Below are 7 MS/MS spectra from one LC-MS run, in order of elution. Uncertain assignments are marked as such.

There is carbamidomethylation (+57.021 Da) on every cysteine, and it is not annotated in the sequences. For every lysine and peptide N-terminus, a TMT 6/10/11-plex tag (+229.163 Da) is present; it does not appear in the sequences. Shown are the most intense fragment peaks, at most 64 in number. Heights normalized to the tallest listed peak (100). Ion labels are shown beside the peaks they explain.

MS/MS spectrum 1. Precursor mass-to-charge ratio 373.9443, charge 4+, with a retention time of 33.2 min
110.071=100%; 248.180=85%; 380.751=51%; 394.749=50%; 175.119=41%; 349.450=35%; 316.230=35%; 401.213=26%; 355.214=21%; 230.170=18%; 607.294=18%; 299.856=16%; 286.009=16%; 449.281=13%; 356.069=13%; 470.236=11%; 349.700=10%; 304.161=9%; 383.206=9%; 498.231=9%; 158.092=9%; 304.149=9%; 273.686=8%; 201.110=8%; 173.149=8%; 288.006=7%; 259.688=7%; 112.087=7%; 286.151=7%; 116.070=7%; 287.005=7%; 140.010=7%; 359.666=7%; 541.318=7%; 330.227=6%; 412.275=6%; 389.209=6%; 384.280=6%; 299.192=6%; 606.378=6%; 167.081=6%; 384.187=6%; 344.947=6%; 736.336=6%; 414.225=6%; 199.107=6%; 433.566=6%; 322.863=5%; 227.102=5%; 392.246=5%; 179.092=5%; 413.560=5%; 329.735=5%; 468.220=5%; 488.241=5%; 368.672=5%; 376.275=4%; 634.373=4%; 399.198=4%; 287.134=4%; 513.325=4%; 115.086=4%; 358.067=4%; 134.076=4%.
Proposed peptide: none found

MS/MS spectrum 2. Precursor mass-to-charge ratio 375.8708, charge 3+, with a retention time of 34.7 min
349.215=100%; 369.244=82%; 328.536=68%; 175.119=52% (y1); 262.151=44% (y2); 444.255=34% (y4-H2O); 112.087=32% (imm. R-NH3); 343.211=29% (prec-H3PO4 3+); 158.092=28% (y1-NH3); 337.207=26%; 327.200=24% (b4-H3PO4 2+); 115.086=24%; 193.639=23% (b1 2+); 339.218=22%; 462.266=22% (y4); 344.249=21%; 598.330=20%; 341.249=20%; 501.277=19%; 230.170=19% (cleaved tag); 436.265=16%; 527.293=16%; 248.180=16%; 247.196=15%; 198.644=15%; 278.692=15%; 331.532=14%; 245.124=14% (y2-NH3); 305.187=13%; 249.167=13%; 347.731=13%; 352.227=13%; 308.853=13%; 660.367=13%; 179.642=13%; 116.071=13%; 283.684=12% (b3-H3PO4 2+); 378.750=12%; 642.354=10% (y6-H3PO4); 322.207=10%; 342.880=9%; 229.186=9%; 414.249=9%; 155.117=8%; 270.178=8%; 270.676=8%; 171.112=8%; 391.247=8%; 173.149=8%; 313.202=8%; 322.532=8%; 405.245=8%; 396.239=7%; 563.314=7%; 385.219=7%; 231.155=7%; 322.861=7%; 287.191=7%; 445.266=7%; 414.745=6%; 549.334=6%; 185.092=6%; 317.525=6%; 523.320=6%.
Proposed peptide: RPT(+79.97)SLSR
Confidence: about even
Competing matches: none found

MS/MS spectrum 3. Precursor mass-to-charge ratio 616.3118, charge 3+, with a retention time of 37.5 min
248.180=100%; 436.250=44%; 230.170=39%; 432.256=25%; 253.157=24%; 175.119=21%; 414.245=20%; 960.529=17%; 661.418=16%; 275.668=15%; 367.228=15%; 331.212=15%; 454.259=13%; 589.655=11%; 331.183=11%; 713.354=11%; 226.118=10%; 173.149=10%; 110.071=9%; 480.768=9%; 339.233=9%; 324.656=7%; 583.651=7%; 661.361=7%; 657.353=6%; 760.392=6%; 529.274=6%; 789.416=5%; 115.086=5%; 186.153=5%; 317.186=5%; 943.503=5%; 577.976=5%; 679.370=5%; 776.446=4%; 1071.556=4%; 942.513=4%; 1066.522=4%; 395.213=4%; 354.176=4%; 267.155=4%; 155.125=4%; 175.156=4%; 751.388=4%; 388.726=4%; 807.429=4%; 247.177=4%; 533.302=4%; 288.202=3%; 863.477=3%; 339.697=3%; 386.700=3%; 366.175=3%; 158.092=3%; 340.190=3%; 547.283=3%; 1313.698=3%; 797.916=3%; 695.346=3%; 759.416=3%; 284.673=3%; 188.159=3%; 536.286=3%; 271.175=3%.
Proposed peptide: unknown

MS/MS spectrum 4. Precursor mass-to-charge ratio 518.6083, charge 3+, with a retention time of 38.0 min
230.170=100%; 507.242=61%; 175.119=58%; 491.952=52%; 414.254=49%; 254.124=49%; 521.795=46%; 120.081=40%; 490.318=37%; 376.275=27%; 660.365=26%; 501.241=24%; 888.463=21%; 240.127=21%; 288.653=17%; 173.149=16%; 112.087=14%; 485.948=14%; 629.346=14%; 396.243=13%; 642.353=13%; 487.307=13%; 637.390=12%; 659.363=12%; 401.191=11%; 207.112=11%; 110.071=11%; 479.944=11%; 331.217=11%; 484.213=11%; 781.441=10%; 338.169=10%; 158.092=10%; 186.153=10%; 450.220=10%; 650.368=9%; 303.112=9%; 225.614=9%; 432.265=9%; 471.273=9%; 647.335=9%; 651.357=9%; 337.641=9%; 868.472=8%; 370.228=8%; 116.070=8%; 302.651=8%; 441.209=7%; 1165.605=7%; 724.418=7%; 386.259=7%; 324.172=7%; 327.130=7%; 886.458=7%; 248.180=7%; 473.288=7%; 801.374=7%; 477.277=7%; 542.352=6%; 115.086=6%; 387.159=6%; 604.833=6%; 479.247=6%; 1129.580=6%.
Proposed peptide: no peptide assigned

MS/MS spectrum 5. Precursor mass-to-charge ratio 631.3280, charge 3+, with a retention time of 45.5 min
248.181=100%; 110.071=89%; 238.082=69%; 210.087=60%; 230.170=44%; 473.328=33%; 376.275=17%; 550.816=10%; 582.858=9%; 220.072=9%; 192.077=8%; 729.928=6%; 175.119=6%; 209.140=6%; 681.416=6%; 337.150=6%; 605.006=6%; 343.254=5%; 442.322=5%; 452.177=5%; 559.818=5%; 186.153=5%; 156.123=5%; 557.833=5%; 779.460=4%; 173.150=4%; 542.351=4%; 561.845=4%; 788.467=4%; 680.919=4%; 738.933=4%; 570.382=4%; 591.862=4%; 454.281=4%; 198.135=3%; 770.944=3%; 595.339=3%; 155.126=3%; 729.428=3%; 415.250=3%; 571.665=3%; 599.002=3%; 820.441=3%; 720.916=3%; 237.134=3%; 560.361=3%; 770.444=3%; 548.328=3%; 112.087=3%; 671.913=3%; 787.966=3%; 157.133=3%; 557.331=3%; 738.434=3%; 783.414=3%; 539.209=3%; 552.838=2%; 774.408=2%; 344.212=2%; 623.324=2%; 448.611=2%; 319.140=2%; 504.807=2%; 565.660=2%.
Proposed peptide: unassigned

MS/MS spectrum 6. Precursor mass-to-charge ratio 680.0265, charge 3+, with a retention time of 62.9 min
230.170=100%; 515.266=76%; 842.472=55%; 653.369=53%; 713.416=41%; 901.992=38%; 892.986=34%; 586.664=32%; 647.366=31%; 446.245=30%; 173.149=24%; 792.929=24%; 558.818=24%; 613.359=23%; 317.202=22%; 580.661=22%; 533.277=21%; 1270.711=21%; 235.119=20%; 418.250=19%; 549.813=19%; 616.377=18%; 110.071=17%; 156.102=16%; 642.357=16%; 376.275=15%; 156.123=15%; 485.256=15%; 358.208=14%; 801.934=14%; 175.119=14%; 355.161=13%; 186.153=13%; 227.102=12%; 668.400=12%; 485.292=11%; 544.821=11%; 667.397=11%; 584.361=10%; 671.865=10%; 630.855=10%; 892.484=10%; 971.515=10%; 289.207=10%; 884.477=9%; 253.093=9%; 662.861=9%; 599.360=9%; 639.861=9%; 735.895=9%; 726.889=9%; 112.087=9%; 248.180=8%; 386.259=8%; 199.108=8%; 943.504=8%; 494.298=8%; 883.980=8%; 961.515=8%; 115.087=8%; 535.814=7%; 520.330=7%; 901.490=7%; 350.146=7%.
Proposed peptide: not identified

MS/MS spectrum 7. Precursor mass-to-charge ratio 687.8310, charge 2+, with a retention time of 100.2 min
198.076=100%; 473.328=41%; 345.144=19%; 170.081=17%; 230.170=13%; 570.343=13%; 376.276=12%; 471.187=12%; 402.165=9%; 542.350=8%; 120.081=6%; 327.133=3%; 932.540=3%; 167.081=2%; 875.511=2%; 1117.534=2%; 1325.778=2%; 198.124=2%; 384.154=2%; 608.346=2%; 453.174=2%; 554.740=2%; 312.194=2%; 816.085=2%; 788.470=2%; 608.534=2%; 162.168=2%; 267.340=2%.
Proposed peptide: no reliable match

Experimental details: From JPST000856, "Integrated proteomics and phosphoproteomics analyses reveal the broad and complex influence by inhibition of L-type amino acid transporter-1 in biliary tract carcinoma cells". Species of origin: Homo sapiens. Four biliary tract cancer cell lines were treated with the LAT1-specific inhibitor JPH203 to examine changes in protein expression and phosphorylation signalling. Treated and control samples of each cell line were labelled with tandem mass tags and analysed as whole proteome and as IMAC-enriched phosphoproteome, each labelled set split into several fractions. The sample: strain: HuCCT1; material: biliary tract cancer cells; extract: IMAC phosphopeptide enrichment. Protease used: trypsin. The data come from Q Exactive.